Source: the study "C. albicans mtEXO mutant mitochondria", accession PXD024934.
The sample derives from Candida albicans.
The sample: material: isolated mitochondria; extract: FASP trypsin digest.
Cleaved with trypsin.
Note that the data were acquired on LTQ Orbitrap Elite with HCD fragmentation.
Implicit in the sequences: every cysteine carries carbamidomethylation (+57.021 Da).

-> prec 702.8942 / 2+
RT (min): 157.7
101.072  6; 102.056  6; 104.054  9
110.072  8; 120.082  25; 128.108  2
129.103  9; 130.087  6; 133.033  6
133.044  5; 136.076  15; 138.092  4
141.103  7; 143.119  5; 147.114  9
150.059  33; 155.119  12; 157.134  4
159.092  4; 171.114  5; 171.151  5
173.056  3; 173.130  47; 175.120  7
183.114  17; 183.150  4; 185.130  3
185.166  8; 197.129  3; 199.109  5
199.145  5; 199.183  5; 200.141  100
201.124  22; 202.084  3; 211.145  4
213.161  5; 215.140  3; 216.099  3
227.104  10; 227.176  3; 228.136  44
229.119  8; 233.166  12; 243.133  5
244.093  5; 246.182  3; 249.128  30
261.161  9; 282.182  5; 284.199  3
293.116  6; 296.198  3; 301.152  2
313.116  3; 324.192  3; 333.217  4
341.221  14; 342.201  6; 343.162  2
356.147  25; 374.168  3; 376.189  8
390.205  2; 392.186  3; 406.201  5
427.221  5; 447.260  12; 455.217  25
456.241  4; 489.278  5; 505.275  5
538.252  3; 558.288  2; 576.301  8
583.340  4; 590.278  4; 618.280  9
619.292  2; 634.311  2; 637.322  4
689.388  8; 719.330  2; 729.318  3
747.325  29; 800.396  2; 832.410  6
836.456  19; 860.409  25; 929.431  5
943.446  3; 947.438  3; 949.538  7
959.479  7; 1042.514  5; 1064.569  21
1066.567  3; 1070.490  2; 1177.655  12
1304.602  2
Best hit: NLIDIFLENSVK
Probability correct: 0.99
Elemental formula: C64H105N15O20
Calculated monoisotopic mass: 1403.7660 Da
Precursor mass error: +5.6 ppm
Bonds covered: 10 of 11
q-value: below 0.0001
Protein match: Sla2p (SLA2, A0A1D8PRF5)
Species: Candida albicans
Residues whose order the peaks leave open: N1-L2
Fragment ions: {"200.141": "a2", "228.136": "b2", "120.082": "imm. F", "1064.569": "y9", "836.456": "y7", "341.221": "b3", "1177.655": "y10", "447.260": "y4", "147.114": "y1", "129.103": "y1-H2O", "576.301": "y5", "689.388": "y6", "376.189": "internal DIF", "949.538": "y8", "102.056": "imm. E", "130.087": "y1-NH3", "333.217": "y3", "246.182": "y2", "324.192": "b3-NH3", "301.152": "internal NSV", "558.288": "y5-H2O", "390.205": "internal FLE"}